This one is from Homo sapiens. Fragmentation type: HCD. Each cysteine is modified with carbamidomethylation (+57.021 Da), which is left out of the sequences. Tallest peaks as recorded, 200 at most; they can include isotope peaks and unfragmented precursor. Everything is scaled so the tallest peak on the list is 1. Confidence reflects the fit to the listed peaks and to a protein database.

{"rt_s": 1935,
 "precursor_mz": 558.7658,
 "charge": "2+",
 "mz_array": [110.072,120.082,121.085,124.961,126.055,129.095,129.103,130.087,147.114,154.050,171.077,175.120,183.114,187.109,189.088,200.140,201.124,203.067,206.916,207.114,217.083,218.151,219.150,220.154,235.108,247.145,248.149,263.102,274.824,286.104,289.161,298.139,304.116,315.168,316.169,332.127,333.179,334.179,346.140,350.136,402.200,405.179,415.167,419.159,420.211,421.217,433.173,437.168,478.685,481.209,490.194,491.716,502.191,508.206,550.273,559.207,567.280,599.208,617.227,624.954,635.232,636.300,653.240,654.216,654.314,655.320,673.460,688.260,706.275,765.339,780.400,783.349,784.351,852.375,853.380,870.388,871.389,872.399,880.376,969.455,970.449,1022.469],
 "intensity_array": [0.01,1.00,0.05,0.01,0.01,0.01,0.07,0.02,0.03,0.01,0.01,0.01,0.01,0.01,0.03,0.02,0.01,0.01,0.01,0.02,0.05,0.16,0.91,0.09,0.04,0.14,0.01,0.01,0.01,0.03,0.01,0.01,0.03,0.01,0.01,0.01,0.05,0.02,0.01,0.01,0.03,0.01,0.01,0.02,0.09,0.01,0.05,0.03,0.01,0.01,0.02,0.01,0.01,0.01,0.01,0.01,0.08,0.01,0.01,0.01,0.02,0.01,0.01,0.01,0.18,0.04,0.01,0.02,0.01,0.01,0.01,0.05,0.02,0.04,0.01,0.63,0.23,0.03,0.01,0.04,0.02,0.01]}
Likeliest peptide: FVSESFSDAK
Chance of being right: 99%
Lower-ranked matches: -
Protein match: Tyrosine 3-monooxygenase (TH, P07101)
Position in protein: 463-472
Residues the ladder does not order: none
Fragment ions: imm F 120.082, a2 219.150, y8 870.388, y8 isotope 871.389, y6 654.314, y2 218.151, b2 247.145, y4 420.211, a2 isotope 220.154, y5 567.280, y1-H2O 129.103, imm F isotope 121.085, y3 333.179, y7 783.349, int. SE 217.083, y8-H2O 852.375, y9 969.455, y6 isotope 655.320, int. SF 235.108, int. SES-H2O 286.104, y8 2nd isotope 872.399, int. SE-CO 189.088, y4-H2O 402.200, int. SES 304.116, y1 147.114, int. SFSD 437.168, y3 isotope 334.179, y7 isotope 784.351, int. SF-CO 207.114, y2-H2O 200.140, y1-NH3 130.087, int. FSD 350.136, y4 isotope 421.217, y3-H2O 315.168, y7-H2O 765.339, b2 isotope 248.149, y6-H2O 636.300, y8-H2O isotope 853.380, int. VS 187.109, y2-NH3 201.124, int. FSD-H2O 332.127, int. SD 203.067